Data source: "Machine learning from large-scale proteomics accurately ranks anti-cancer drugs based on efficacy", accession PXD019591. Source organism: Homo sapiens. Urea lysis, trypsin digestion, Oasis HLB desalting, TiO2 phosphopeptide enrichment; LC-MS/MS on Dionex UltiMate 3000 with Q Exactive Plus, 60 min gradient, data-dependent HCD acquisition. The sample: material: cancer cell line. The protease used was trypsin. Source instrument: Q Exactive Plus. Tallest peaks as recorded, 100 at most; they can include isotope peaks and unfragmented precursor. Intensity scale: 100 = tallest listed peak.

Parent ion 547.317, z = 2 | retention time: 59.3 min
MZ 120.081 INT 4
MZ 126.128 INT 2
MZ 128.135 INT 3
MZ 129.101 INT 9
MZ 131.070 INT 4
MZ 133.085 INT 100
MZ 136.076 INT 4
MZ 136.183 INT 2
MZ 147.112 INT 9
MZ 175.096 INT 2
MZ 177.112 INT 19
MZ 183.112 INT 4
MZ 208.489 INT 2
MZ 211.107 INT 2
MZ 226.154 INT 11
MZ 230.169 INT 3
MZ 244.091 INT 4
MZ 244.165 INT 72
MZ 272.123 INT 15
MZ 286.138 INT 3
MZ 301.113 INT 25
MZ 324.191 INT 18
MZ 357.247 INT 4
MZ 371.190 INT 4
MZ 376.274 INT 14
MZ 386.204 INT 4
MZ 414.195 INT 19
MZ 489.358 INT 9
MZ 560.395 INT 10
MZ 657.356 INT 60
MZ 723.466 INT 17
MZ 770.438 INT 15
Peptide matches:
1. [Gln->pyro-Glu]-QVLLGDQIPK (high)
Explained intensity: 53%; Backbone bonds with an ion: 6 of 9; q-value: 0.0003
Assigned peaks: 129.101 (y1-H2O), 147.112 (y1), 183.112 (a2), 211.107 (b2), 226.154 (y2-H2O), 244.165 (y2), 286.138 (internal LGD), 301.113 (internal GDQ), 324.191 (b3), 357.247 (y3), 414.195 (internal LGDQ), 657.356 (y6), 770.438 (y7)